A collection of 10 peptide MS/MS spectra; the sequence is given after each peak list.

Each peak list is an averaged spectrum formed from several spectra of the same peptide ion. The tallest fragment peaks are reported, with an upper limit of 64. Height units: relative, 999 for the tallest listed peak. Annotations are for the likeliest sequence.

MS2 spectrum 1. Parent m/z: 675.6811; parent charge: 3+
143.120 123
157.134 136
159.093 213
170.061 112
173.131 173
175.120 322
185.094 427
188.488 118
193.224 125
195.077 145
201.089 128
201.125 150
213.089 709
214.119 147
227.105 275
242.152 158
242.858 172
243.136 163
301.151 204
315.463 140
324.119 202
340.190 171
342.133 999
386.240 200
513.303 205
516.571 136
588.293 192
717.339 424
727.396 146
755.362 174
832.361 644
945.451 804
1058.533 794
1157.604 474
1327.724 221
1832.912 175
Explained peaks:
175.12: y1 +R
588.29: y4 +FHE
717.34: y5 +E
832.36: y6 +D
945.45: y7 +L
1058.53: y8 +I
1157.60: y9 +V
1327.72: y11 +GL
213.09: b2 +DP
342.13: b3 +E
755.36: b8
195.08: b2-H2O
324.12: b3-H2O
1832.91: b17-H2O
185.09: a2
173.13: internal-LS-CO
201.13: internal-LS
214.12: internal-GVG
227.11: internal-PE
243.14: internal-EL
301.15: internal-SGVG
340.19: internal-PEL
First choice: DPELSGVGLVILDEFHER [high]
Modifications: none; Intensity explained: 79%; Bonds covered: 11 of 17

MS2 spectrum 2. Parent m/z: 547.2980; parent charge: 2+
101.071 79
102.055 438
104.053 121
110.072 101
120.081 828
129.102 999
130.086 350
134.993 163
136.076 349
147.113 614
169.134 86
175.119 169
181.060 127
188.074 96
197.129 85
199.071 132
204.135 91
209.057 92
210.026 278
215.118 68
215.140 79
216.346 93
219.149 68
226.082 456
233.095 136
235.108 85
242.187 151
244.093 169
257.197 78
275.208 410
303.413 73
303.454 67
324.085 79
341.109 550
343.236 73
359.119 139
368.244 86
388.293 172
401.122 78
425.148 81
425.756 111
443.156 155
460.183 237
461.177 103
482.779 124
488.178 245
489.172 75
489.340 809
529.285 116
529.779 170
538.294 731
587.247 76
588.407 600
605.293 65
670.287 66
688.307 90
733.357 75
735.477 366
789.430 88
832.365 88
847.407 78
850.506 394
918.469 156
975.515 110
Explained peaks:
147.11: y1 +K
275.21: y2 +K
388.29: y3 +L
489.34: y4 +T
588.41: y5 +V
735.48: y6 +F
368.24: y6 2+
850.51: y7 +D
425.76: y7 2+
482.78: y8 2+ +N
244.09: b2 +EN
359.12: b3 +D
129.10: y1-H2O
130.09: y1-NH3
257.20: y2-H2O
226.08: b2-H2O
341.11: b3-H2O
488.18: b4-H2O
587.25: b5-H2O
102.06: a1
538.29: prec-H2O 2+
197.13: internal-TL-H2O
215.14: internal-TL
242.19: internal-LK
343.24: internal-TLK
120.08: imm F
First choice: ENDFVTLKK [high]
Modifications: none; Intensity explained: 68%; Bonds covered: 8 of 8

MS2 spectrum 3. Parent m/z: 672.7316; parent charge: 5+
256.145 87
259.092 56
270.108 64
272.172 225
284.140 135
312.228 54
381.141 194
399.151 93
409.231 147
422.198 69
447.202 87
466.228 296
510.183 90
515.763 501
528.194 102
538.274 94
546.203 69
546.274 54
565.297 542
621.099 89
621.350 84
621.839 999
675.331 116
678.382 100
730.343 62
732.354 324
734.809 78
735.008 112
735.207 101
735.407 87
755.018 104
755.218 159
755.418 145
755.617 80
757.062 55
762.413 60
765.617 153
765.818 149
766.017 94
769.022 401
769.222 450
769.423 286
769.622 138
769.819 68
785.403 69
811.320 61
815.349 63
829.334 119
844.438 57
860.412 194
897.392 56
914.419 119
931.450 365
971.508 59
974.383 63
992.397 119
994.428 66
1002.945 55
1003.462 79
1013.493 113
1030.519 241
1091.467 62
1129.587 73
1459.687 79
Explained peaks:
272.17: y2 +PR
409.23: y3 +H
538.27: y4 +E
675.33: y5 +H
732.35: y6 +G
860.41: y7 +Q
931.45: y8 +A
466.23: y8 2+
1030.52: y9 +V
515.76: y9 2+
1129.59: y10 +V
565.30: y10 2+
621.84: y11 2+ +L
678.38: y12 2+ +I
735.41: y13 2+ +N
757.06: y20 3+
844.44: y22 3+ +YV
546.20: b5
829.33: b7 +PW
992.40: b8 +Y
1091.47: b9 +V
1002.95: b17 2+
422.20: y7-NH3 2+
914.42: y8-NH3
1013.49: y9-NH3
270.11: b3-H2O
399.15: b4-H2O
528.19: b5-H2O
811.32: b7-H2O
974.38: b8-H2O
994.43: b17-NH3 2+
256.15: internal-PW-CO
259.09: internal-EE
284.14: internal-PW
312.23: internal-LVV
447.20: internal-PWY
546.27: internal-PWYV
1003.46: b17 2+ isotope
First choice: EGTEEPWYVVDKDVENNILVVAQGHEHPR [high]
Modifications: none; Intensity explained: 64%; Bonds covered: 16 of 28

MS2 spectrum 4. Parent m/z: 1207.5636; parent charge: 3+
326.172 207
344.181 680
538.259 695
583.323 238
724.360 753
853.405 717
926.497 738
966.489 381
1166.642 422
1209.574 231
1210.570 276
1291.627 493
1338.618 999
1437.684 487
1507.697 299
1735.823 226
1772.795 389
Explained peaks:
538.26: y4
724.36: y6 +SV
853.41: y7 +E
966.49: y8 +I
1209.57: y10 +DQ
1338.62: y11 +E
1437.68: y12 +V
1772.80: y15 +GDY
344.18: b3 +EIT
1291.63: b11
1507.70: b13 +ES
326.17: b3-H2O
1210.57: y10 isotope
First choice: EITLEAARYEDESLN(deam)LGDYVEDQIESVTFDR [fairly high]
Modifications: deamidation on N15; Intensity explained: 80%; Bonds covered: 11 of 30

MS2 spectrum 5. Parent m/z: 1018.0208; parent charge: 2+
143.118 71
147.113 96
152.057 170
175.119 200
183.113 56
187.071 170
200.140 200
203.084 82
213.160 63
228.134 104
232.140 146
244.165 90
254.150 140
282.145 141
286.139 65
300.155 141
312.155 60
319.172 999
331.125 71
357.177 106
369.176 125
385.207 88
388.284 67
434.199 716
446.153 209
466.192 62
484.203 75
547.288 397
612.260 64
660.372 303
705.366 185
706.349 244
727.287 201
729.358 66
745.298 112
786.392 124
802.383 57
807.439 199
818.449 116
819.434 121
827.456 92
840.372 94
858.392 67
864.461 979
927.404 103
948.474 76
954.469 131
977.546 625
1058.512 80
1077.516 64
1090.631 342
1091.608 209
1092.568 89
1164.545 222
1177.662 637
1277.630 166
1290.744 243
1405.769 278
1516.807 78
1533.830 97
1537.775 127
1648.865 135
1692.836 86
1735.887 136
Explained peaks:
175.12: y1 +R
232.14: y2 +G
319.17: y3 +S
434.20: y4 +N(deam)
547.29: y5 +L
660.37: y6 +I
807.44: y7 +F
864.46: y8 +G
977.55: y9 +L
1090.63: y10 +L
1177.66: y11 +S
1290.74: y12 +L
1405.77: y13 +D
1533.83: y14 +Q
1648.87: y15 +D
1735.89: y16 +S
187.07: b2 +EG
300.16: b3 +I
745.30: b7
858.39: b8 +L
1058.51: b10 +SL
1516.81: y14-NH3
282.15: b3-H2O
369.18: b4-H2O
484.20: b5-H2O
612.26: b6-H2O
727.29: b7-H2O
840.37: b8-H2O
927.40: b9-H2O
331.13: internal-SDQ
357.18: internal-QDL
446.15: internal-SDQD
First choice: EGISDQDLSLLGFILN(deam)SGR [high]
Modifications: deamidation on N16; Intensity explained: 70%; Bonds covered: 17 of 18

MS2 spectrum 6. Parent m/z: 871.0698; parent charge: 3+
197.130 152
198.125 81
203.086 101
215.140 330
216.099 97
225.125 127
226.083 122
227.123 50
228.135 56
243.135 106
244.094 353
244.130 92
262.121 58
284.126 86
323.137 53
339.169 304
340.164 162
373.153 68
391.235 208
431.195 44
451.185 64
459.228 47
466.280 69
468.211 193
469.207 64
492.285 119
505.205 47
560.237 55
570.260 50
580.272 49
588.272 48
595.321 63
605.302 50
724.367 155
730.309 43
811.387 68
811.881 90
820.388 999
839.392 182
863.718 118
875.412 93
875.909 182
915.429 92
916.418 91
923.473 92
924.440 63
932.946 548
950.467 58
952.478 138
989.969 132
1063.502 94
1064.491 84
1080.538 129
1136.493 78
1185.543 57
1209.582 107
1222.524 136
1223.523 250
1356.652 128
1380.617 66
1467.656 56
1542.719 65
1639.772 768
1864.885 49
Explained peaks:
466.28: y3 +YKR
595.32: y4 +E
724.37: y5 +E
839.39: y6 +D
952.48: y7 +I
1080.54: y8 +Q
1209.58: y9 +E
1356.65: y10 +F
1542.72: y12 +GE
1639.77: y13 +P
820.39: y13 2+
1864.89: y15 +PQ
932.95: y15 2+
989.97: y16 2+ +N
1063.50: y17 2+ +F
243.14: b2 +EL
811.39: y13-H2O 2+
811.88: y13-NH3 2+
875.41: y14-H2O 2+
875.91: y14-NH3 2+
924.44: y15-NH3 2+
225.13: b2-H2O
339.17: b3-H2O
468.21: b4-H2O
730.31: b6-NH3
215.14: a2
216.10: internal-NE-CO
226.08: internal-NE-H2O
228.14: internal-LN
244.09: internal-NE
262.12: internal-FN
284.13: internal-PGE
340.16: internal-NPQ
431.20: internal-PGEF
505.21: internal-NEFN
560.24: internal-PGEFE
469.21: b4-H2O isotope
First choice: ELNEFNPQPGEFEQIDEEYKR [high]
Modifications: none; Intensity explained: 73%; Bonds covered: 14 of 20

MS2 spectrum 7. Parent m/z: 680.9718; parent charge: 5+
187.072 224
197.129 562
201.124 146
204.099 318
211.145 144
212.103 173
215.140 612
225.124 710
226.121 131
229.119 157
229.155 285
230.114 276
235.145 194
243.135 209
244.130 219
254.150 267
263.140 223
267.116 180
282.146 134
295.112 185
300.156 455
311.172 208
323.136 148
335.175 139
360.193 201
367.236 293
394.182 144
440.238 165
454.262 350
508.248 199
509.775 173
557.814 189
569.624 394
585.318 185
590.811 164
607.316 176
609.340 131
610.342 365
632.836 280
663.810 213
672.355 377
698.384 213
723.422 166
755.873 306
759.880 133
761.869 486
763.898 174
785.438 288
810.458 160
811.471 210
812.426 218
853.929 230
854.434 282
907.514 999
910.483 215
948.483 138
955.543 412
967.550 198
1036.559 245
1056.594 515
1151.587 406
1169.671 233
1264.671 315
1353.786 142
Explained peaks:
335.18: y3 +GMK
585.32: y5 +HI
672.36: y6 +S
785.44: y7 +L
955.54: y9 +GL
1056.59: y10 +T
1169.67: y11 +L
1353.79: y13 +AL
243.14: b2 +EL
300.16: b3 +G
723.42: b7
810.46: b8 +S
1036.56: b10 +EP
910.48: b25 3+
225.12: b2-H2O
282.15: b3-H2O
215.14: a2
311.17: internal-PVN
367.24: internal-GIPV
First choice: ELGIPVNSEPAEYREIHIALLTGLLSHIGMK [fairly high]
Modifications: none; Intensity explained: 34%; Bonds covered: 13 of 30

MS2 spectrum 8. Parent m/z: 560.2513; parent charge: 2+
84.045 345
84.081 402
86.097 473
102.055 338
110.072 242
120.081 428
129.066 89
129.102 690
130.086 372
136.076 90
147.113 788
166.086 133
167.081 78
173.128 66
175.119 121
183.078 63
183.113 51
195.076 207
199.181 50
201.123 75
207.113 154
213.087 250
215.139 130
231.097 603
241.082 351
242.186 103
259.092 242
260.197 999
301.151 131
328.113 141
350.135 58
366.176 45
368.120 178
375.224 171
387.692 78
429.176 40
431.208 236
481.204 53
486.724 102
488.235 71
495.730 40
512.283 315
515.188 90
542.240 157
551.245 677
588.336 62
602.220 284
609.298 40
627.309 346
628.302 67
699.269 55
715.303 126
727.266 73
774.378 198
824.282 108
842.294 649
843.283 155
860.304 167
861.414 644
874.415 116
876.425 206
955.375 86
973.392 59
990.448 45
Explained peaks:
147.11: y1 +K
260.20: y2 +L
375.22: y3 +D
512.28: y4 +H
627.31: y5 +D
774.38: y6 +F
387.69: y6 2+
861.41: y7 +S
431.21: y7 2+
990.45: y8 +E
495.73: y8 2+
259.09: b2 +EE
860.30: b7
973.39: b8 +L
129.10: y1-H2O
130.09: y1-NH3
242.19: y2-H2O
609.30: y5-H2O
486.72: y8-H2O 2+
241.08: b2-H2O
328.11: b3-H2O
727.27: b6-H2O
842.29: b7-H2O
955.38: b8-H2O
102.06: a1
231.10: a2
551.25: prec-H2O 2+
350.14: internal-SFD
366.18: internal-HDL
368.12: internal-DHD
481.20: internal-DHDL
515.19: internal-FDHD
84.05: imm E-H2O
84.08: imm K-NH3
86.10: imm L/I
110.07: imm H
120.08: imm F
628.30: y5 isotope
843.28: b7-H2O isotope
First choice: EESFDHDLK [high]
Modifications: none; Intensity explained: 79%; Bonds covered: 8 of 8

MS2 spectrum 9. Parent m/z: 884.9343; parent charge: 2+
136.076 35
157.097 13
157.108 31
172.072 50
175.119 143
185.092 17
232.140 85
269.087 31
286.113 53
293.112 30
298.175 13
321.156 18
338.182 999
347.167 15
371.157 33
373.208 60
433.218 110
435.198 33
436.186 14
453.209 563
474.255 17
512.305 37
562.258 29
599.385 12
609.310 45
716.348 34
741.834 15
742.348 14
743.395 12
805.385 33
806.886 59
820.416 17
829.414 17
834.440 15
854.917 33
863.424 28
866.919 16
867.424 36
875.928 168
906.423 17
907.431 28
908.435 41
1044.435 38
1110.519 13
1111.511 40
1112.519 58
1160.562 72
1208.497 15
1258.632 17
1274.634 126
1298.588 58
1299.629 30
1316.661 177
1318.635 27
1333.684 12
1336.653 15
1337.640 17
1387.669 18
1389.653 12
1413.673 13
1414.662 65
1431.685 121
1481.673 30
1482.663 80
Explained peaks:
175.12: y1 +R
338.18: y2 +Y
453.21: y3 +N(deam)
609.31: y4 +R
1336.65: y11
820.42: y13 2+ +FR
433.22: b3 +EFR
829.41: b7
1160.56: b10 +TTE
1316.66: b11 +R
1431.69: b12 +N(deam)
716.35: b12 2+
157.11: y1-H2O
321.16: y2-NH3
435.20: y3-H2O
436.19: y3-NH3
1318.64: y11-H2O
1299.63: b11-NH3
1413.67: b12-H2O
1414.66: b12-NH3
875.93: prec-H2O 2+
136.08: imm Y
1337.64: y11 isotope
First choice: EFRPGIETTERN(deam)YR [high]
Modifications: deamidation on N12; Intensity explained: 67%; Bonds covered: 7 of 13

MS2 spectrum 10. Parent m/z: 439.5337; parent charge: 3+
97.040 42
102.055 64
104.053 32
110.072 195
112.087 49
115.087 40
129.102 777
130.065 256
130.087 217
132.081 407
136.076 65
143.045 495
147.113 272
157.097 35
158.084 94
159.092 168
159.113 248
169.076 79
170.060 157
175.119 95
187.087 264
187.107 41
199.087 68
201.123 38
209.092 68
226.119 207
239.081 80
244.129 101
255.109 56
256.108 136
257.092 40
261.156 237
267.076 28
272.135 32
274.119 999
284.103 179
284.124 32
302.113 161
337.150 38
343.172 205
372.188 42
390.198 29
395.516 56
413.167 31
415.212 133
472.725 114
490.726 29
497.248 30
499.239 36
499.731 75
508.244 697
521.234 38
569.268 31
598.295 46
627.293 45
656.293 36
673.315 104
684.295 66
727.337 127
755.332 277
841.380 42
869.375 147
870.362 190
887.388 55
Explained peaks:
147.11: y1 +K
261.16: y2 +N
390.20: y3 +E
673.32: y6 +PGE
415.21: y7 2+ +R
472.73: y8 2+ +D
508.24: y9 2+ +A
302.11: b2 +DW
129.10: y1-H2O
130.09: y1-NH3
244.13: y2-NH3
372.19: y3-H2O
187.09: y3-NH3 2+
656.29: y6-NH3
499.24: y9-H2O 2+
499.73: y9-NH3 2+
284.10: b2-H2O
274.12: a2
272.14: internal-DR
284.12: internal-PGE
343.17: internal-ADR
413.17: internal-PGEE
102.06: imm E
112.09: imm R-NH3
159.09: imm W
First choice: DWADRPGEENK [high]
Modifications: none; Intensity explained: 55%; Bonds covered: 7 of 10

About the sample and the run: The sample was taken from Escherichia coli. Method used for fragmentation: HCD.